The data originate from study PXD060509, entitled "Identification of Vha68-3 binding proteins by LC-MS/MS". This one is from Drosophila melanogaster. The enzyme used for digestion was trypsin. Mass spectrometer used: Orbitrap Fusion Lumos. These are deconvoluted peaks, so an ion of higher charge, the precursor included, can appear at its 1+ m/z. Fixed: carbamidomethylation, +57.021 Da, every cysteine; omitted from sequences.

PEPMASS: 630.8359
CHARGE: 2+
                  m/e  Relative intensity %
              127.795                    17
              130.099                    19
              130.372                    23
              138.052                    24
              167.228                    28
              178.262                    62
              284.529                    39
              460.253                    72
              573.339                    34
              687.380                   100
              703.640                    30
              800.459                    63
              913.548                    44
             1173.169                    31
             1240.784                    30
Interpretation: MSELLNLPTSR
Confidence in the match: almost certain
Molecular formula: C53H93N15O18S
Calculated monoisotopic mass: 1259.6544 Da
Precursor error: +2.3 ppm
Intensity explained: 51%
Bond coverage: 5 of 10
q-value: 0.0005
Source protein: GH11341p (Rpn5, Q9V3Z4)
Protein positions: 419-429
Species: Drosophila melanogaster
Labelled peaks:
460.253 → y4+
573.339 → y5+
687.380 → y6+
800.459 → y7+
913.548 → y8+